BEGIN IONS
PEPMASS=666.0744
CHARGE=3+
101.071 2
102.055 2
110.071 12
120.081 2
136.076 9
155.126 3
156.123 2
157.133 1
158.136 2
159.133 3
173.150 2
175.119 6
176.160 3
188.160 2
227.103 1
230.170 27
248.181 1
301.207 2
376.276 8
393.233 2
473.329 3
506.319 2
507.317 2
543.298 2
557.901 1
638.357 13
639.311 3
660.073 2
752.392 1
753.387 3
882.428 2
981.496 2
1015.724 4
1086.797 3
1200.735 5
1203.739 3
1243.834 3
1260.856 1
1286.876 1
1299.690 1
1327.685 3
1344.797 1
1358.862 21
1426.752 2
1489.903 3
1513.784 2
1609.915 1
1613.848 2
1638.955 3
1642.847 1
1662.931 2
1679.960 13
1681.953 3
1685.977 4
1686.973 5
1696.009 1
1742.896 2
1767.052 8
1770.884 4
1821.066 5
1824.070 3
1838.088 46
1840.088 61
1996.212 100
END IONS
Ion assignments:
1996.212 precursor
230.170 intact tag
1358.862 b_6
638.357 y_3
376.276 y_1
1015.724 b_3
753.387 y_4
1243.834 b_5
1489.903 b_7
981.496 y_6
507.317 y_2
102.055 imm(E)
882.428 y_5
301.207 b_1
660.073 precursor-H2O^3+
1696.009 y_8
557.901 b_4^2+
Leading candidate: [+229.1629]-AK[+229.1629]K[+229.1629]VEDMMK[+229.1629]
Conf.: high, 90%
Alternative assignments: n/a
Elemental formula: C77[13C]16H162N16[15N]4O22S2; Theoretical neutral mass: 1995.2032 Da; Intensity explained: 44%; Protein match: Elongation factor 2 (EEF2, P13639); Location: 250-258; Protein's organism: Homo sapiens

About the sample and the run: The sample analysed here came from Homo sapiens. Recorded for this sample: material: esophageal biopsy; multiplexed: Barrett's esophagus, paired adjacent normal and non-Barrett's control biopsies. Protease used: trypsin. Mass spectrometer: Q Exactive HF-X. The software merged each recognised isotope cluster into one peak at charge 1.